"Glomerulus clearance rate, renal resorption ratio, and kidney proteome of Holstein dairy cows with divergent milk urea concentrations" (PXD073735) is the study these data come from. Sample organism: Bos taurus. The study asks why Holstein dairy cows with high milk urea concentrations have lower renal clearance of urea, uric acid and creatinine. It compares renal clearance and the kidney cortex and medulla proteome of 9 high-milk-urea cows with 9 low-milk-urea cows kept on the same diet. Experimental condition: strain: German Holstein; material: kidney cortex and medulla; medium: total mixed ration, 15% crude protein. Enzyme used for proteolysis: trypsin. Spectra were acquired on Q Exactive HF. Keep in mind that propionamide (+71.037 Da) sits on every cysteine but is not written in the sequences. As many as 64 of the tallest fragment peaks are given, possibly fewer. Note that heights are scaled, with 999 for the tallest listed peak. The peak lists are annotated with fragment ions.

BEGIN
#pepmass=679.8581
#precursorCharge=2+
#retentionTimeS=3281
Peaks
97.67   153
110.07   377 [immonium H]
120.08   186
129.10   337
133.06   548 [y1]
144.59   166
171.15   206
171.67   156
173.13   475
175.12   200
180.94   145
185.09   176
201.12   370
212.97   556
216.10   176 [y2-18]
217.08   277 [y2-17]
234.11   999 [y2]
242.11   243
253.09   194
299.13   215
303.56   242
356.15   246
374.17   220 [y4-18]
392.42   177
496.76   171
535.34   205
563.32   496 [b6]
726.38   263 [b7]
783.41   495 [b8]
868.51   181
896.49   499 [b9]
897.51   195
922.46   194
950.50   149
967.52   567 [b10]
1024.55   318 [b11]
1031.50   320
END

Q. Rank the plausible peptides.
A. AGIAHLYGIAGTTN
Probability correct: 99%

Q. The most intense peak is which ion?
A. m/z 234.11 is due to y2, that is, the last 2 residues (TN), charge 1+.

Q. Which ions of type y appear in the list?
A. y1 and y2.